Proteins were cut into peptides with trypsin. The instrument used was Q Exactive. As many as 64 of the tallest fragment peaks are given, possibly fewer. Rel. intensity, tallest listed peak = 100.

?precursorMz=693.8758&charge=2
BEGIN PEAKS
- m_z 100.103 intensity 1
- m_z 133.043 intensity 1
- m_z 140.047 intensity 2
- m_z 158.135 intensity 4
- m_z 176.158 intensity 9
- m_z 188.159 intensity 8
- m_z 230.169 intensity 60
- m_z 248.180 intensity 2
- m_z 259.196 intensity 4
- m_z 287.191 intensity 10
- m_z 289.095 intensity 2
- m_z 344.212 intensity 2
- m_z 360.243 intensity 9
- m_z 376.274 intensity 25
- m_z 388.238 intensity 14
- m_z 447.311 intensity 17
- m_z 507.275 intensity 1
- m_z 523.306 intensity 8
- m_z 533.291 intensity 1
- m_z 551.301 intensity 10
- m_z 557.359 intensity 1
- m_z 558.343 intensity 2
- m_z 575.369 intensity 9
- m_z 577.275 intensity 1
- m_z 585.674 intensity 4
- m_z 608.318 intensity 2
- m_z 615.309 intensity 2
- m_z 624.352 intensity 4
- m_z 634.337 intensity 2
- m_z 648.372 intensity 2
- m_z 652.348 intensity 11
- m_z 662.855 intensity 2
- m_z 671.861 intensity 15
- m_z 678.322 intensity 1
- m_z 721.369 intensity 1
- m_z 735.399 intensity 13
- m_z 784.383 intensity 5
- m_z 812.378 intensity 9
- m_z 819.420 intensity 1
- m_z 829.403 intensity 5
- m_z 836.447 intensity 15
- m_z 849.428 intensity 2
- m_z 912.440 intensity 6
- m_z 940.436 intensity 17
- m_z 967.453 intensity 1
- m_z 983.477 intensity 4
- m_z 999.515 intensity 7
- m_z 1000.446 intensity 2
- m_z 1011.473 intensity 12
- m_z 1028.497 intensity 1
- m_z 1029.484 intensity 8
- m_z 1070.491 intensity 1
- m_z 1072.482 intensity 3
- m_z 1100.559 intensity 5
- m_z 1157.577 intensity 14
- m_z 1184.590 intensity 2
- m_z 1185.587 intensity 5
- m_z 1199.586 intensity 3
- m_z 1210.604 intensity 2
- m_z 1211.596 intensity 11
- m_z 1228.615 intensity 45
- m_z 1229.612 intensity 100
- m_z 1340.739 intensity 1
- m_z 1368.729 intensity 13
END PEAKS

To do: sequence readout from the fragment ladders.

Precursor m/z = 693.8758, charge = 2+, neutral mass = 1385.737 Da.

From a start of water plus a proton (19.018), the y ions read from the C-terminal end:
y1 376.274: +357.256 = K(+229.16)
y2 447.311: +71.037 = A
y3 575.369: +128.058 = Q
y4 735.399: +160.030 = C(+57.02)
y5 836.447: +101.048 = T
y6 999.515: +163.068 = Y
y7 1100.559: +101.044 = T
Mass difference, last y ion to MH+: 286.19 = G with the terminal +229.16

Reading from the N-terminal end, the b series starts at a proton (1.007):
b1 287.191: +286.184 = G with the terminal +229.16
b2 388.238: +101.047 = T
b3 551.301: +163.063 = Y
b4 652.348: +101.047 = T
b5 812.378: +160.030 = C(+57.02)
b6 940.436: +128.058 = Q
b7 1011.473: +71.037 = A
Taking water and the last b ion from MH+ leaves 357.26 = K(+229.16)

Peptide: [+229.1629]-GTYTC[+57.0215]QAK[+229.1629] | calculated mass: 1385.738 Da.

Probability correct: 0.99
Fragment assignments: 376.274 y1, 447.311 y2, 575.369 y3, 735.399 y4, 836.447 y5, 999.515 y6, 1100.559 y7, 287.191 b1, 388.238 b2, 551.301 b3, 652.348 b4, 812.378 b5, 940.436 b6, 1011.473 b7, 557.359 y3-H2O, 558.343 y3-NH3, 819.420 y5-NH3, 533.291 b3-H2O, 634.337 b4-H2O, 259.196 a1, 360.243 a2, 523.306 a3, 624.352 a4, 784.383 a5, 912.440 a6, 983.477 a7, 133.043 C(cam) immonium, 230.169 intact tag